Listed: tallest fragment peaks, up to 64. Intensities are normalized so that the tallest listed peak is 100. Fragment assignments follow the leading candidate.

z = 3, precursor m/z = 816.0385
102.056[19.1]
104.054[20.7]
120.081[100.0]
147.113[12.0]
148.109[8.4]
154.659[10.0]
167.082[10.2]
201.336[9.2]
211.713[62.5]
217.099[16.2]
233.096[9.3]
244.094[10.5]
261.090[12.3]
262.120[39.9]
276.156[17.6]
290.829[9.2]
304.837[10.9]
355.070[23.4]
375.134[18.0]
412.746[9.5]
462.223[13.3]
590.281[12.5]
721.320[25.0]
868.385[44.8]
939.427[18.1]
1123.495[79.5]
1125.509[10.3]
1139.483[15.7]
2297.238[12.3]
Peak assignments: {"y1+ +K": 147.113, "y2+ +E": 276.156, "y4+ +GE": 462.223, "y5+ +Q": 590.281, "y6+ +M": 721.320, "y7+ +F": 868.385, "y8+ +A": 939.427, "b2+ +FN": 262.120, "internal-NE": 244.094, "immonium E": 102.056, "immonium M": 104.054, "immonium F": 120.081}
ID: FNEGTLLSAM[+15.9949]ENPSAFMQGEEK
Certainty: 0.90
PTMs: oxidation on M10
Molecular formula: C104H160N26O38S2
Calculated mass: 2445.0828 Da
Mass error: +4.4 ppm
Share of listed intensity explained: 50%
Source protein: DNA topoisomerase 3 (topB, P96583)
Taxon: Bacillus subtilis
Residues the ladder does not order: F1-N2, E3-S14, G19-E20

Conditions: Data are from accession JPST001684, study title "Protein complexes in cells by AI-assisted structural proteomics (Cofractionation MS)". Species: Bacillus subtilis subsp. subtilis str. 168. Conditions of this sample: strain: 168. Peptides were generated by digestion with trypsin. Acquisition instrument: Q Exactive.